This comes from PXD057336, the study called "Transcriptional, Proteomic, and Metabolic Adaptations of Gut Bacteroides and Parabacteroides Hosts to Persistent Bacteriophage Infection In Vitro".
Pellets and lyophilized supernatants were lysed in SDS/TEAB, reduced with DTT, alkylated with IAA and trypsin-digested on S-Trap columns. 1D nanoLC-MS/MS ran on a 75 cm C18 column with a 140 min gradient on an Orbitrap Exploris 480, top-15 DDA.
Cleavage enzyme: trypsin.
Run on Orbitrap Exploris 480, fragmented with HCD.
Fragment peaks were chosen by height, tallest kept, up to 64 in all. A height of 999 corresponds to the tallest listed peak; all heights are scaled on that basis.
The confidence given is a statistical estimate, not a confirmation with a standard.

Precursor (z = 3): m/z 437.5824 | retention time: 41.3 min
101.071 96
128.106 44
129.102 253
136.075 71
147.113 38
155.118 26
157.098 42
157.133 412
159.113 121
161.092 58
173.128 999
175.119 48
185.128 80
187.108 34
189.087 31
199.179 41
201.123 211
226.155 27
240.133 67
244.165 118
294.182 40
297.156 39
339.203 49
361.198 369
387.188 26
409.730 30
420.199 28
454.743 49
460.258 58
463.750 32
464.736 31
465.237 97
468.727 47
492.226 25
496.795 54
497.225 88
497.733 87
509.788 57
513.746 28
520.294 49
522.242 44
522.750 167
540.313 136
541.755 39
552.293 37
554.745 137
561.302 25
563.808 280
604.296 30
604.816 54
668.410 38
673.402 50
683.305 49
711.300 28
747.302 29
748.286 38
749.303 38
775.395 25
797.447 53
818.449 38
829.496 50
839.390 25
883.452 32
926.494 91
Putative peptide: AISLEEKPAQPK (99%)
Mods: none
Molecular formula: C58H99N15O19
Monoisotopic mass: 1309.7242 Da
Share of listed intensity explained: 32%
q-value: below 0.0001
Peak identities:
147.113,y1
244.165,y2
540.313,y5
668.410,y6
797.447,y7
926.494,y8
463.750,y8²⁺
520.294,y9²⁺
563.808,y10²⁺
185.128,b2
129.102,y1-H2O
226.155,y2-H2O
454.743,y8-H2O²⁺
157.133,a2
297.156,internal PAQ
387.188,internal EEK
101.071,Q immonium